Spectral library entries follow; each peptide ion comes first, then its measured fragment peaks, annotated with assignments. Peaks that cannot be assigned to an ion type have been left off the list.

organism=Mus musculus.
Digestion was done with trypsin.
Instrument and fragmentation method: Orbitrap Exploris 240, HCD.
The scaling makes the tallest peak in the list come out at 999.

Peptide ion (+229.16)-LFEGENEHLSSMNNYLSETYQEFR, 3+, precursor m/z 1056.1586
<110.071, 999> <immonium H>
<1048.514, 594> <b7+>
<230.170, 574> <whole tag>
<593.290, 386> <b8++>
<136.076, 233> <immonium Y>
<120.081, 192> <immonium F>
<1059.473, 189> <y8+>
<919.472, 187> <b6+>
<579.292, 176> <y4+>
<805.429, 162> <b5+>
<1172.559, 130> <y9+>
<175.119, 126> <y1+>
<1020.521, 115> <a7+>
<343.254, 98> <b1+>
<322.187, 95> <y2+>
<684.342, 92> <b10-H2O++>
<649.832, 91> <b9++>
<693.349, 84> <b10++>
<843.398, 82> <y6+>
<619.364, 79> <b3+>
<727.858, 74> <b11-H2O++>
<1335.620, 70> <y10+>
<1563.706, 70> <y12+>
<1868.809, 68> <y15+>
<1185.575, 68> <b8+>
<916.427, 63> <b14++>
<490.322, 60> <b2+>
<1449.659, 53> <y11+>
<972.439, 52> <y7+>
<676.386, 48> <b4+>
<859.402, 46> <b13++>
<736.861, 46> <b11++>
Probability: 99%

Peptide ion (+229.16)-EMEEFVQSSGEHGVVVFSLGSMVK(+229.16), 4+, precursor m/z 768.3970
<120.081, 999> <immonium F>
<376.275, 869> <y1+>
<937.942, 683> <b15++>
<475.344, 678> <y2+>
<888.408, 522> <b14++>
<838.874, 460> <b13++>
<987.476, 395> <b16++>
<750.437, 368> <y5+>
<110.071, 272> <immonium H>
<230.170, 271> <whole tag>
<895.406, 226> <b5+>
<693.416, 195> <y4+>
<748.338, 186> <b4+>
<1095.521, 182> <b18-H2O++>
<606.385, 177> <y3+>
<810.362, 146> <b12++>
<994.475, 117> <b6+>
<732.426, 98> <y5-H2O+>
<1061.010, 95> <b17++>
<1482.660, 90> <b11+>
<173.128, 77> <SL-CO internal>
<1104.531, 65> <b18++>
<1122.532, 63> <b7+>
<201.123, 61> <SL internal>
<207.113, 58> <FS-CO internal>
<619.295, 51> <b3+>
<829.868, 50> <b13-H2O++>
<235.107, 48> <FS internal>
Probability: 99%

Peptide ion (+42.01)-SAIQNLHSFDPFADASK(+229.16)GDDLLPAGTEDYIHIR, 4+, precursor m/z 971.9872
<1271.637, 999> <y11+>
<1155.543, 590> <b10+>
<1103.547, 498> <y9+>
<701.408, 408> <y5+>
<1195.070, 366> <b20++ M+1>
<1174.585, 346> <y10+>
<110.071, 280> <immonium H>
<314.171, 275> <b3+>
<141.102, 274> <PA-CO internal>
<636.321, 269> <y11++>
<816.435, 238> <y6+>
<1194.570, 226> <b20++>
<169.097, 212> <PA internal>
<230.170, 204> <whole tag>
<669.356, 187> <b6+>
<175.119, 183> <y1+>
<425.262, 180> <y3+>
<806.415, 175> <b7+>
<556.272, 167> <b5+>
<487.193, 162> <HSFD internal>
<1251.611, 157> <b21++ M+1>
<945.480, 150> <y7+>
<120.081, 148> <immonium F>
<286.176, 128> <a3+>
<893.445, 119> <b8+>
<226.118, 115> <PAG internal>
<538.345, 111> <y4+>
<217.133, 103> <PF-CO internal>
<183.076, 100> <b2-H2O+>
<243.108, 99> <QN internal>
<1046.526, 97> <y8+>
<1254.620, 97> <y11-NH3+>
<1137.541, 94> <b10-H2O+>
<865.446, 91> <a8+>
<288.202, 91> <y2+>
<1253.626, 89> <y11-H2O+>
<136.076, 87> <immonium Y>
<1308.154, 86> <b22++ M+1>
<1138.519, 84> <b10-NH3+>
<442.229, 82> <b4+>
<627.317, 73> <y11-H2O++>
<431.192, 73> <DPFA internal>
<356.192, 71> <IQN internal>
<645.339, 70> <K(+229.16)GDD internal>
<626.799, 66> <b11++>
<1251.112, 66> <b21++>
<251.150, 64> <LH internal>
<408.235, 64> <y3-NH3+>
<1185.569, 63> <b20-H2O++>
<1040.514, 62> <b9+>
<1399.666, 55> <b12+>
<245.128, 54> <PF internal>
<1585.734, 54> <b14+>
<1086.537, 53> <y9-H2O+ M+1>
<225.098, 51> <HS internal>
<327.165, 48> <PAGT internal>
<778.420, 48> <a7+>
<875.442, 45> <b8-H2O+>
<571.237, 45> <PAGTED internal>
<1022.510, 43> <b9-H2O+>
<159.077, 40> <AS internal>
<1085.541, 40> <y9-H2O+>
<1307.660, 40> <b22++>
Probability: 99%

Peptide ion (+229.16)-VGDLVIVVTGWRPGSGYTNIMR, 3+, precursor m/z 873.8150
<501.287, 999> <b3+>
<230.170, 995> <whole tag>
<713.439, 919> <b5+>
<1095.524, 912> <y10+>
<175.119, 838> <y1+>
<826.523, 751> <b6+>
<1060.579, 708> <y19++ M+1>
<614.371, 535> <b4+>
<1146.603, 534> <y21++ M+1>
<1101.601, 509> <b19++ M+1>
<925.591, 419> <b7+>
<301.243, 301> <a1+>
<1060.078, 293> <y19++>
<136.076, 284> <immonium Y>
<329.238, 272> <b1+>
<159.092, 271> <immonium W>
<1101.098, 237> <b19++>
<763.459, 223> <b12++ M+1>
<1146.102, 222> <y21++>
<1579.751, 220> <y14-NH3+ M+1>
<1578.749, 204> <y14-NH3+>
<385.208, 185> <GDLV internal>
<868.144, 185> <precursor-NH3+++>
<954.501, 166> <y17++ M+1>
<762.958, 162> <b12++>
<1478.706, 161> <y13-NH3+ M+1>
<1024.660, 156> <b8+>
<1678.817, 145> <y15-NH3+ M+1>
<1477.706, 132> <y13-NH3+>
<685.444, 124> <a5+>
<1078.505, 120> <y10-NH3+>
<213.159, 120> <LV internal>
<158.092, 118> <y1-NH3+>
<112.087, 118> <immonium R-NH3>
<289.133, 111> <y2-NH3+>
<1677.818, 104> <y15-NH3+>
<897.458, 98> <y16++>
<386.260, 97> <b2+>
<286.139, 90> <GDL internal>
<953.998, 89> <y17++>
<306.160, 86> <y2+>
<244.108, 80> <GW internal>
<419.244, 73> <y3+>
<1420.676, 70> <y12-NH3+>
<854.418, 69> <y7+>
<634.334, 69> <y5+>
<185.165, 66> <LV-CO internal>
Probability: 99%